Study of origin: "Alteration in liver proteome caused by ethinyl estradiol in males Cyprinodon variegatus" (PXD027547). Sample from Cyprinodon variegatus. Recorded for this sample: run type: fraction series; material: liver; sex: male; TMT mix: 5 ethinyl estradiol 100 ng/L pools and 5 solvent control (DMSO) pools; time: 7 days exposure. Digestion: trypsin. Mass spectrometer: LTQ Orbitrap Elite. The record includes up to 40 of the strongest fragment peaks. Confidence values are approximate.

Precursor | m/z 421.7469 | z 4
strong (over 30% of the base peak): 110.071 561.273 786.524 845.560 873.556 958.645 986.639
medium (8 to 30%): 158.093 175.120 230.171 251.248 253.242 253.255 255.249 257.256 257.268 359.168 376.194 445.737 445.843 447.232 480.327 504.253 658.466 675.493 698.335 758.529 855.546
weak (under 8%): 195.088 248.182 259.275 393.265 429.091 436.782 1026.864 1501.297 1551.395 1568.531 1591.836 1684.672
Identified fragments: 175.12 is y1 +R, 376.19 is y4 +GGS, 447.23 is y5 +A, 504.25 is y6 +G, 561.27 is y7 +G, 698.34 is y8 +H, 658.47 is b2 +[TMT6plex]-K[TMT6plex]A, 786.52 is b3 +Q, 873.56 is b4 +S, 986.64 is b5 +I, 158.09 is y1-NH3, 359.17 is y4-NH3, 855.55 is b4-H2O, 758.53 is a3, 845.56 is a4, 958.65 is a5, 195.09 is int(HG), 110.07 is Imm-H, 230.17 is cleaved tag
Interpretation: [TMT6plex]-K[TMT6plex]AQSIHGGAGGSR, confident
Theoretical neutral mass: 1682.9582 Da | Precursor mass error: +0.2 ppm | Intensity explained: 77% | Bonds covered: 9 of 12 | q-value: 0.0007 | Protein match: Keratin 18a, tandem duplicate 1 (A0A3Q2DAG1) | Location: 33-45 | Protein's organism: Cyprinodon variegatus